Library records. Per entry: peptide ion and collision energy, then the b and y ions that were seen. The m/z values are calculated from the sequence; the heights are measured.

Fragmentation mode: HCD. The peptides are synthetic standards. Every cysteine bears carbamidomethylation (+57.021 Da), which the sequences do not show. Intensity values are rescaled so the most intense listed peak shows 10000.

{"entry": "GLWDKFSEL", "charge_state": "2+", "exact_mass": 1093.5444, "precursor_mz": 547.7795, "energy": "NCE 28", "mz": [132.102, 171.113, 261.145, 348.177, 357.192, 462.727, 472.219, 482.232, 495.245, 519.269, 600.314, 623.340, 738.367, 747.382, 834.414, 924.446, 963.457], "intensity": [4253, 2988, 428, 303, 545, 2810, 485, 147, 384, 130, 350, 1893, 6001, 1022, 1294, 10000, 3042], "ann": ["y_1", "b_2", "y_2", "y_3", "b_3", "y_7++", "b_4", "b_8++", "y_4", "y_8++", "b_5", "y_5", "y_6", "b_6", "b_7", "y_7", "b_8"]}

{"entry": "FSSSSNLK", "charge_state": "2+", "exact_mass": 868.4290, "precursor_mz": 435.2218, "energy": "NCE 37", "mz": [147.113, 235.108, 260.197, 374.240, 461.272, 548.304, 635.336, 722.368], "intensity": [6743, 2068, 4600, 4836, 1586, 4517, 10000, 9541], "ann": ["y_1", "b_2", "y_2", "y_3", "y_4", "y_5", "y_6", "y_7"]}

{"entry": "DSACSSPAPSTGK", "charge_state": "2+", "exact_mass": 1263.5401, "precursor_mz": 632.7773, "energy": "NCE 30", "mz": [147.113, 203.066, 204.134, 274.103, 392.214, 434.134, 489.267, 496.229, 657.357, 744.389, 831.421, 991.451], "intensity": [731, 1349, 1144, 1100, 834, 972, 6938, 1234, 10000, 4683, 6821, 3047], "ann": ["y_1", "b_2", "y_2", "b_3", "y_4", "b_4", "y_5", "y_10++", "y_7", "y_8", "y_9", "y_10"]}

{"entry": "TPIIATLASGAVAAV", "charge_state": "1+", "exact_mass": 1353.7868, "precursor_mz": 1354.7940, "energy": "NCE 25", "mz": [312.192, 425.276, 496.313, 574.320, 597.361, 645.357, 710.445, 758.441, 781.482, 859.488, 868.514, 925.535, 996.572, 1095.641, 1166.678, 1237.715], "intensity": [403, 725, 1921, 217, 1887, 382, 2856, 384, 4939, 310, 2014, 1813, 10000, 8462, 4351, 2490], "ann": ["b_3", "b_4", "b_5", "y_7", "b_6", "y_8", "b_7", "y_9", "b_8", "y_10", "b_9", "b_10", "b_11", "b_12", "b_13", "b_14"]}

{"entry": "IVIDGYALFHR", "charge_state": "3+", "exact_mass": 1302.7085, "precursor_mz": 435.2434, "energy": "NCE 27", "mz": [156.593, 175.119, 213.160, 230.127, 286.669, 312.178, 322.187, 326.244, 403.719, 432.230, 441.271, 459.246, 489.743, 498.292, 546.285, 572.330, 595.819, 643.367, 661.356, 732.393, 806.431, 863.452, 978.479, 1091.563], "intensity": [75, 2410, 7480, 621, 569, 2866, 1174, 160, 997, 5640, 88, 7778, 7085, 133, 9502, 6963, 2094, 10000, 215, 144, 1499, 6333, 8872, 246], "ann": ["y_2++", "y_1", "b_2", "y_3++", "y_4++", "y_2", "y_5++", "b_3", "y_6++", "y_7++", "b_4", "y_3", "y_8++", "b_5", "y_9++", "y_4", "y_10++", "y_5", "b_6", "b_7", "y_6", "y_7", "y_8", "y_9"]}

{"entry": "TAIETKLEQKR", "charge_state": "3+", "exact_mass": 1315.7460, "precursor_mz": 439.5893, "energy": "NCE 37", "mz": [173.092, 175.119, 216.140, 280.661, 303.214, 337.203, 401.251, 415.219, 431.272, 451.775, 516.296, 560.315, 572.838, 608.356, 673.399, 801.494, 902.542, 1031.584], "intensity": [4661, 4429, 320, 35, 1202, 497, 3037, 106, 3621, 4021, 2046, 6816, 1423, 462, 10000, 2603, 3184, 1549], "ann": ["b_2", "y_1", "y_3++", "y_4++", "y_2", "y_5++", "y_6++", "b_4", "y_3", "y_7++", "y_8++", "y_4", "y_9++", "y_10++", "y_5", "y_6", "y_7", "y_8"]}

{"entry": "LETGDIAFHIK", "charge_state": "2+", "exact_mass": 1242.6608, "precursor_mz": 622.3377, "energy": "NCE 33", "mz": [147.113, 243.134, 260.197, 344.182, 397.256, 422.240, 501.274, 516.230, 544.324, 565.796, 615.361, 629.314, 700.351, 728.445, 843.472, 847.420, 900.494, 1001.541, 1130.584], "intensity": [5098, 10000, 1587, 682, 3362, 500, 2008, 509, 2206, 750, 3191, 787, 534, 2482, 1288, 598, 2852, 6646, 1093], "ann": ["y_1", "b_2", "y_2", "b_3", "y_3", "y_7++", "y_9++", "b_5", "y_4", "y_10++", "y_5", "b_6", "b_7", "y_6", "y_7", "b_8", "y_8", "y_9", "y_10"]}

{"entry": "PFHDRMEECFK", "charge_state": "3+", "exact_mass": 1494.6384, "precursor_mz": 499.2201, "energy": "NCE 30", "mz": [147.113, 245.128, 294.181, 327.161, 382.187, 392.682, 454.212, 457.203, 500.223, 521.724, 557.736, 583.254, 601.740, 626.266, 699.800, 712.297, 843.338, 999.439, 1042.441, 1114.466, 1202.472], "intensity": [1300, 788, 901, 97, 272, 71, 645, 240, 929, 609, 2002, 444, 621, 10000, 8223, 106, 254, 286, 232, 317, 77], "ann": ["y_1", "b_2", "y_2", "b_5++", "b_3", "b_6++", "y_3", "b_7++", "y_7++", "b_8++", "y_8++", "y_4", "b_9++", "y_9++", "y_10++", "y_5", "y_6", "y_7", "b_8", "y_8", "b_9"]}

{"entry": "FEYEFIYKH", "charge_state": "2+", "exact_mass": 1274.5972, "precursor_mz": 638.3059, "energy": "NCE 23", "mz": [156.077, 277.118, 284.172, 440.182, 447.235, 500.250, 560.319, 564.772, 569.224, 707.388, 716.293, 829.377, 836.430, 992.440, 999.493, 1120.535, 1128.536], "intensity": [5781, 8271, 1174, 2568, 2345, 7266, 1782, 2047, 1613, 3950, 1461, 1776, 3179, 1015, 10000, 873, 930], "ann": ["y_1", "b_2", "y_2", "b_3", "y_3", "y_7++", "y_4", "y_8++", "b_4", "y_5", "b_5", "b_6", "y_6", "b_7", "y_7", "b_8", "y_8"]}

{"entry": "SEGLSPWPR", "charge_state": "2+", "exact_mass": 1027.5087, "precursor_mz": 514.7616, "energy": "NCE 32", "mz": [175.119, 217.082, 272.172, 274.103, 278.156, 321.672, 387.187, 458.251, 474.219, 555.304, 642.336, 755.420, 812.441, 941.484], "intensity": [311, 3970, 1522, 4272, 907, 387, 215, 505, 166, 6440, 7046, 1132, 10000, 135], "ann": ["y_1", "b_2", "y_2", "b_3", "y_4++", "y_5++", "b_4", "y_3", "b_5", "y_4", "y_5", "y_6", "y_7", "y_8"]}